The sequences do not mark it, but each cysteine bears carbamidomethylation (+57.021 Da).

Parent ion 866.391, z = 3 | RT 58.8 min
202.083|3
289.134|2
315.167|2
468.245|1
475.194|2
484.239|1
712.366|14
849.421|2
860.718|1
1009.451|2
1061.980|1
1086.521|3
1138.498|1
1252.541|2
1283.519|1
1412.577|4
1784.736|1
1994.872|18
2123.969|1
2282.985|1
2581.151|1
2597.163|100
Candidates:
- SNLCKPLGTDVCNECHPFYTGK	near certain, 99%
Formula: C110H169N31O36S3
Explained intensity: 97%
Species: Pseudomonas fluorescens
Peak assignments:
- b2+, 202.083
- b3+, 315.167
- y4+, 468.245
- b4+, 475.194
- internal PLGTD, 484.239
- y6+, 712.366
- y7+, 849.421
- parent-NH3+++, 860.718
- y8+, 1009.451
- y18++, 1061.980
- b10+, 1086.521
- y9+, 1138.498
- y10+, 1252.541
- y11+, 1412.577
- y15+, 1784.736
- y17+, 1994.872
- y19+, 2282.985
- parent+, 2597.163

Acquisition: The analysed material came from Pseudomonas fluorescens. Sample conditions: material: cells; medium: BHI broth; time: 24 h growth; extract: whole-cell lysate, tryptic digest. Cleaved with trypsin. MS instrument: TripleTOF 6600.